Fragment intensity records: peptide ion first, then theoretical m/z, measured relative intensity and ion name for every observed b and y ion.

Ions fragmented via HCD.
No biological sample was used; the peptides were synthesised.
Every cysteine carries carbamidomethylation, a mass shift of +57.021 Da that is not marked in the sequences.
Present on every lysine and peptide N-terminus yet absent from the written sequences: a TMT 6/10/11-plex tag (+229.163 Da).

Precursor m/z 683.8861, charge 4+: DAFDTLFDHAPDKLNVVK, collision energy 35
    Masse 345.197, Int. 3 [b1+]
    Masse 376.276, Int. 10 [y1+]
    Masse 416.234, Int. 3 [b2+]
    Masse 475.344, Int. 10 [y2+]
    Masse 526.996, Int. 6 [y10+++]
    Masse 563.303, Int. 5 [b3+]
    Masse 565.338, Int. 2 [y11+++]
    Masse 574.413, Int. 5 [y3+]
    Masse 579.902, Int. 17 [y6++]
    Masse 614.361, Int. 3 [y12+++]
    Masse 637.416, Int. 4 [y7++]
    Masse 646.311, Int. 20 [b9++]
    Masse 678.330, Int. 20 [b4+]
    Masse 681.830, Int. 9 [b10++]
    Masse 685.942, Int. 100 [y8++]
    Masse 688.456, Int. 5 [y4+]
    Masse 720.377, Int. 1 [b15+++]
    Masse 721.461, Int. 33 [y9++]
    Masse 753.400, Int. 2 [b16+++]
    Masse 779.377, Int. 24 [b5+]
    Masse 787.870, Int. 1 [b12++]
    Masse 789.990, Int. 8 [y10++]
    Masse 801.540, Int. 3 [y5+]
    Masse 847.504, Int. 8 [y11++]
    Masse 892.461, Int. 17 [b6+]
    Masse 921.038, Int. 7 [y12++]
    Masse 1039.530, Int. 6 [b7+]
    Masse 1154.557, Int. 37 [b8+]
    Masse 1370.877, Int. 2 [y8+]

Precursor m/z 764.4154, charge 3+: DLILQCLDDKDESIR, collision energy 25
    Masse 175.119, Int. 33 [y1+]
    Masse 288.203, Int. 4 [y2+]
    Masse 345.197, Int. 20 [b1+]
    Masse 375.235, Int. 23 [y3+]
    Masse 458.281, Int. 13 [b2+]
    Masse 488.785, Int. 100 [y6++]
    Masse 504.278, Int. 68 [y4+]
    Masse 546.298, Int. 91 [y7++]
    Masse 571.365, Int. 23 [b3+]
    Masse 603.812, Int. 7 [y8++]
    Masse 619.305, Int. 2 [y5+]
    Masse 660.354, Int. 5 [y9++]
    Masse 684.449, Int. 13 [b4+]
    Masse 740.369, Int. 8 [y10++]
    Masse 804.398, Int. 7 [y11++]
    Masse 812.508, Int. 10 [b5+]
    Masse 836.971, Int. 6 [b10++]
    Masse 860.940, Int. 12 [y12++]
    Masse 894.484, Int. 73 [b11++]
    Masse 917.483, Int. 7 [y13++]
    Masse 959.006, Int. 20 [b12++]
    Masse 972.539, Int. 4 [b6+]
    Masse 974.025, Int. 12 [y14++]
    Masse 976.562, Int. 2 [y6+]
    Masse 1002.522, Int. 7 [b13++]
    Masse 1059.064, Int. 14 [b14++]
    Masse 1085.623, Int. 1 [b7+]
    Masse 1200.650, Int. 18 [b8+]
    Masse 1206.616, Int. 2 [y8+]
    Masse 1315.677, Int. 16 [b9+]

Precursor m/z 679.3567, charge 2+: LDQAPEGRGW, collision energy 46
    Masse 205.097, Int. 12 [y1+]
    Masse 262.119, Int. 19 [y2+]
    Masse 343.254, Int. 19 [b1+]
    Masse 418.220, Int. 4 [y3+]
    Masse 458.281, Int. 100 [b2+]
    Masse 475.241, Int. 30 [y4+]
    Masse 548.801, Int. 2 [b8++]
    Masse 586.340, Int. 76 [b3+]
    Masse 604.284, Int. 3 [y5+]
    Masse 657.377, Int. 38 [b4+]
    Masse 701.337, Int. 17 [y6+]
    Masse 772.374, Int. 9 [y7+]
    Masse 900.432, Int. 24 [y8+]
    Masse 940.494, Int. 3 [b7+]

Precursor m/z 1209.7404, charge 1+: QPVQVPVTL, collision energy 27
    Masse 358.229, Int. 20 [b1+]
    Masse 429.271, Int. 7 [y4+]
    Masse 455.282, Int. 1 [b2+]
    Masse 528.339, Int. 2 [y5+]
    Masse 554.350, Int. 11 [b3+]
    Masse 682.409, Int. 38 [b4+]
    Masse 781.477, Int. 100 [b5+]
    Masse 852.519, Int. 12 [y8+]
    Masse 878.530, Int. 1 [b6+]
    Masse 977.598, Int. 8 [b7+]
    Masse 1078.646, Int. 7 [b8+]

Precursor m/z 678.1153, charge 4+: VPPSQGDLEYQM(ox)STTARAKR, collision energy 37
    Masse 175.119, Int. 9 [y1+]
    Masse 302.211, Int. 1 [y3++]
    Masse 329.239, Int. 100 [b1+]
    Masse 344.887, Int. 1 [y7+++]
    Masse 415.780, Int. 1 [y5++]
    Masse 426.291, Int. 11 [b2+]
    Masse 465.596, Int. 1 [y10+++]
    Masse 466.304, Int. 2 [y6++]
    Masse 516.827, Int. 4 [y7++]
    Masse 519.951, Int. 6 [y11+++]
    Masse 560.343, Int. 9 [y8++]
    Masse 562.965, Int. 3 [y12+++]
    Masse 600.659, Int. 4 [y13+++]
    Masse 603.414, Int. 1 [y3+]
    Masse 610.376, Int. 20 [b4+]
    Masse 633.861, Int. 5 [y9++]
    Masse 639.002, Int. 1 [y14+++]
    Masse 658.009, Int. 2 [y15+++]
    Masse 697.890, Int. 6 [y10++]
    Masse 738.435, Int. 5 [b5+]
    Masse 762.057, Int. 2 [y18+++]
    Masse 779.422, Int. 10 [y11++]
    Masse 794.408, Int. 7 [y19+++]
    Masse 843.943, Int. 7 [y12++]
    Masse 900.485, Int. 3 [y13++]
    Masse 910.483, Int. 17 [b7+]
    Masse 957.999, Int. 2 [y14++]
    Masse 986.510, Int. 4 [y15++]
    Masse 1023.567, Int. 2 [b8+]
    Masse 1152.610, Int. 3 [b9+]

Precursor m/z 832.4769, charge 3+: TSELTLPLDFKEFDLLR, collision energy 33
    Masse 175.119, Int. 41 [y1+]
    Masse 288.203, Int. 4 [y2+]
    Masse 331.218, Int. 14 [b1+]
    Masse 401.287, Int. 66 [y3+]
    Masse 418.250, Int. 6 [b2+]
    Masse 516.314, Int. 3 [y4+]
    Masse 547.292, Int. 27 [b3+]
    Masse 575.345, Int. 5 [y7++]
    Masse 648.879, Int. 100 [y8++]
    Masse 660.377, Int. 23 [b4+]
    Masse 663.382, Int. 10 [y5+]
    Masse 706.393, Int. 8 [y9++]
    Masse 761.424, Int. 40 [b5+]
    Masse 792.425, Int. 5 [y6+]
    Masse 811.461, Int. 38 [y11++]
    Masse 852.503, Int. 7 [b11++]
    Masse 868.003, Int. 7 [y12++]
    Masse 874.508, Int. 40 [b6+]
    Masse 917.024, Int. 13 [b12++]
    Masse 918.527, Int. 9 [y13++]
    Masse 975.069, Int. 8 [y14++]
    Masse 990.558, Int. 1 [b13++]
    Masse 1048.072, Int. 49 [b14++]
    Masse 1083.106, Int. 9 [y16++]
    Masse 1084.645, Int. 2 [b8+]
    Masse 1104.614, Int. 9 [b15++]
    Masse 1149.683, Int. 3 [y7+]
    Masse 1161.156, Int. 16 [b16++]
    Masse 1199.672, Int. 19 [b9+]
    Masse 1296.751, Int. 5 [y8+]
    Masse 1411.778, Int. 3 [y9+]
    Masse 1524.862, Int. 1 [y10+]
    Masse 1621.915, Int. 13 [y11+]

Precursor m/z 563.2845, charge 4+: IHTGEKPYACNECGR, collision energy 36
    Masse 175.119, Int. 52 [y1+]
    Masse 232.140, Int. 14 [y2+]
    Masse 240.660, Int. 33 [b2++]
    Masse 291.184, Int. 14 [b3++]
    Masse 319.695, Int. 19 [b4++]
    Masse 343.254, Int. 43 [b1+]
    Masse 375.566, Int. 71 [b6+++]
    Masse 384.216, Int. 38 [b5++]
    Masse 392.171, Int. 33 [y3+]
    Masse 398.147, Int. 5 [y6++]
    Masse 407.917, Int. 29 [b7+++]
    Masse 462.271, Int. 24 [b8+++]
    Masse 480.313, Int. 52 [b2+]
    Masse 485.950, Int. 19 [b9+++]
    Masse 521.214, Int. 24 [y4+]
    Masse 539.294, Int. 10 [b10+++]
    Masse 562.845, Int. 100 [b6++]
    Masse 635.257, Int. 48 [y5+]
    Masse 692.903, Int. 19 [b8++]
    Masse 728.422, Int. 24 [b9++]
    Masse 742.353, Int. 14 [y10++]
    Masse 767.425, Int. 19 [b5+]
    Masse 795.287, Int. 57 [y6+]
    Masse 806.874, Int. 10 [y11++]
    Masse 835.385, Int. 24 [y12++]
    Masse 866.324, Int. 48 [y7+]
    Masse 885.909, Int. 10 [y13++]
    Masse 1029.388, Int. 19 [y8+]
    Masse 1126.440, Int. 33 [y9+]

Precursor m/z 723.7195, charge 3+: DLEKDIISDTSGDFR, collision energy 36
    Masse 175.119, Int. 11 [y1+]
    Masse 322.187, Int. 100 [y2+]
    Masse 345.197, Int. 11 [b1+]
    Masse 458.281, Int. 4 [b2+]
    Masse 472.794, Int. 3 [b4++]
    Masse 530.308, Int. 54 [b5++]
    Masse 581.268, Int. 2 [y5+]
    Masse 586.850, Int. 16 [b6++]
    Masse 643.392, Int. 10 [b7++]
    Masse 682.315, Int. 14 [y6+]
    Masse 686.908, Int. 2 [b8++]
    Masse 744.422, Int. 20 [b9++]
    Masse 791.917, Int. 2 [y12++]
    Masse 794.945, Int. 2 [b10++]
    Masse 797.342, Int. 2 [y7+]
    Masse 838.461, Int. 1 [b11++]
    Masse 866.972, Int. 1 [b12++]
    Masse 884.374, Int. 5 [y8+]
    Masse 912.981, Int. 3 [y14++]
    Masse 924.486, Int. 21 [b13++]
    Masse 997.458, Int. 4 [y9+]
    Masse 998.020, Int. 2 [b14++]
    Masse 1059.609, Int. 2 [b5+]
    Masse 1110.543, Int. 5 [y10+]
    Masse 1225.570, Int. 1 [y11+]

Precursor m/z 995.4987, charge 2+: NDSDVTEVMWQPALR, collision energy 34
    Masse 175.119, Int. 51 [y1+]
    Masse 288.203, Int. 6 [y2+]
    Masse 344.213, Int. 30 [b1+]
    Masse 359.240, Int. 4 [y3+]
    Masse 456.293, Int. 55 [y4+]
    Masse 459.240, Int. 93 [b2+]
    Masse 546.272, Int. 13 [b3+]
    Masse 584.352, Int. 16 [y5+]
    Masse 661.299, Int. 100 [b4+]
    Masse 760.367, Int. 22 [b5+]
    Masse 770.431, Int. 15 [y6+]
    Masse 861.415, Int. 13 [b6+]
    Masse 901.471, Int. 19 [y7+]
    Masse 990.458, Int. 39 [b7+]
    Masse 1000.540, Int. 25 [y8+]
    Masse 1089.526, Int. 33 [b8+]
    Masse 1129.582, Int. 9 [y9+]
    Masse 1220.567, Int. 26 [b9+]
    Masse 1230.630, Int. 19 [y10+]
    Masse 1329.698, Int. 31 [y11+]
    Masse 1406.646, Int. 7 [b10+]
    Masse 1444.725, Int. 4 [y12+]
    Masse 1531.757, Int. 16 [y13+]
    Masse 1534.704, Int. 9 [b11+]
    Masse 1646.784, Int. 4 [y14+]
    Masse 1815.878, Int. 1 [b14+]

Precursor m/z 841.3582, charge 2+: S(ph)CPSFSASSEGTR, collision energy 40
    Masse 175.119, Int. 100 [y1+]
    Masse 276.167, Int. 7 [y2+]
    Masse 333.188, Int. 67 [y3+]
    Masse 397.169, Int. 27 [b1+]
    Masse 462.231, Int. 11 [y4+]
    Masse 549.263, Int. 15 [y5+]
    Masse 557.199, Int. 4 [b2+]
    Masse 636.295, Int. 18 [y6+]
    Masse 707.332, Int. 15 [y7+]
    Masse 794.364, Int. 17 [y8+]
    Masse 941.432, Int. 14 [y9+]
    Masse 1028.464, Int. 15 [y10+]
    Masse 1125.517, Int. 55 [y11+]
    Masse 1285.548, Int. 20 [y12+]

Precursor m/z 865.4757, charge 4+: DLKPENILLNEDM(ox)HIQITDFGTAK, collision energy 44
    Masse 345.197, Int. 24 [b1+]
    Masse 376.276, Int. 31 [y1+]
    Masse 408.273, Int. 23 [b3++]
    Masse 447.313, Int. 19 [y2+]
    Masse 456.800, Int. 2 [b4++]
    Masse 458.281, Int. 11 [b2+]
    Masse 521.321, Int. 23 [b5++]
    Masse 548.361, Int. 10 [y3+]
    Masse 578.342, Int. 100 [b6++]
    Masse 605.382, Int. 20 [y4+]
    Masse 634.884, Int. 80 [b7++]
    Masse 691.426, Int. 64 [b8++]
    Masse 747.968, Int. 21 [b9++]
    Masse 752.450, Int. 21 [y5+]
    Masse 804.990, Int. 14 [b10++]
    Masse 815.539, Int. 20 [b3+]
    Masse 867.477, Int. 10 [y6+]
    Masse 869.511, Int. 8 [b11++]
    Masse 927.025, Int. 23 [b12++]
    Masse 968.525, Int. 17 [y7+]
    Masse 1000.542, Int. 4 [b13++]
    Masse 1041.635, Int. 3 [b5+]
    Masse 1081.609, Int. 6 [y8+]
    Masse 1155.677, Int. 11 [b6+]
    Masse 1209.668, Int. 3 [y9+]
    Masse 1268.761, Int. 6 [b7+]
    Masse 1322.752, Int. 2 [y10+]
    Masse 1381.846, Int. 5 [b8+]
    Masse 1494.930, Int. 1 [b9+]

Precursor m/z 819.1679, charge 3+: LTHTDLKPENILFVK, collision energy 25
    Masse 343.254, Int. 17 [b1+]
    Masse 376.276, Int. 28 [y1+]
    Masse 444.302, Int. 8 [b2+]
    Masse 475.344, Int. 12 [y2+]
    Masse 581.361, Int. 4 [b3+]
    Masse 594.863, Int. 4 [y8++]
    Masse 622.413, Int. 18 [y3+]
    Masse 634.392, Int. 100 [b7++]
    Masse 682.409, Int. 9 [b4+]
    Masse 735.497, Int. 19 [y4+]
    Masse 747.440, Int. 19 [b9++]
    Masse 773.492, Int. 9 [y9++]
    Masse 797.435, Int. 80 [b5+]
    Masse 804.461, Int. 24 [b10++]
    Masse 830.034, Int. 92 [y10++]
    Masse 848.581, Int. 6 [y5+]
    Masse 861.004, Int. 34 [b11++]
    Masse 887.548, Int. 6 [y11++]
    Masse 910.520, Int. 5 [b6+]
    Masse 917.546, Int. 27 [b12++]
    Masse 938.071, Int. 14 [y12++]
    Masse 962.624, Int. 9 [y6+]
    Masse 991.080, Int. 13 [b13++]
    Masse 1006.601, Int. 18 [y13++]
    Masse 1040.614, Int. 15 [b14++]
    Masse 1057.125, Int. 29 [y14++]
    Masse 1188.719, Int. 34 [y8+]

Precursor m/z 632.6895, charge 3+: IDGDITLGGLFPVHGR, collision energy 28
    Masse 175.119, Int. 1 [y1+]
    Masse 185.103, Int. 1 [y3++]
    Masse 232.140, Int. 8 [y2+]
    Masse 283.164, Int. 30 [y5++]
    Masse 343.254, Int. 1 [b1+]
    Masse 356.698, Int. 26 [y6++]
    Masse 369.199, Int. 9 [y3+]
    Masse 413.240, Int. 5 [y7++]
    Masse 441.751, Int. 9 [y8++]
    Masse 458.281, Int. 3 [b2+]
    Masse 468.268, Int. 4 [y4+]
    Masse 470.262, Int. 39 [y9++]
    Masse 526.804, Int. 14 [y10++]
    Masse 565.320, Int. 100 [y5+]
    Masse 577.327, Int. 6 [y11++]
    Masse 630.330, Int. 20 [b4+]
    Masse 633.870, Int. 2 [y12++]
    Masse 712.389, Int. 39 [y6+]
    Masse 743.414, Int. 23 [b5+]
    Masse 825.473, Int. 7 [y7+]
    Masse 832.964, Int. 3 [b14++]
    Masse 844.461, Int. 33 [b6+]
    Masse 882.494, Int. 14 [y8+]
    Masse 939.516, Int. 41 [y9+]
    Masse 957.545, Int. 6 [b7+]
    Masse 1014.567, Int. 4 [b8+]
    Masse 1052.600, Int. 6 [y10+]
    Masse 1071.588, Int. 22 [b9+]
    Masse 1153.648, Int. 1 [y11+]
    Masse 1184.672, Int. 8 [b10+]
    Masse 1331.741, Int. 2 [b11+]

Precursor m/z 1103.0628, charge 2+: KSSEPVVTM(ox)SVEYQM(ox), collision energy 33
    Masse 166.053, Int. 28 [y1+]
    Masse 294.112, Int. 39 [y2+]
    Masse 457.175, Int. 32 [y3+]
    Masse 587.428, Int. 20 [b1+]
    Masse 593.366, Int. 33 [b7++]
    Masse 643.890, Int. 53 [b8++]
    Masse 717.407, Int. 24 [b9++]
    Masse 760.923, Int. 59 [b10++]
    Masse 810.458, Int. 24 [b11++]
    Masse 874.979, Int. 100 [b12++]
    Masse 890.535, Int. 72 [b4+]
    Masse 956.511, Int. 20 [b13++]
    Masse 1020.540, Int. 19 [b14++]
    Masse 1086.656, Int. 45 [b6+]
    Masse 1185.724, Int. 46 [b7+]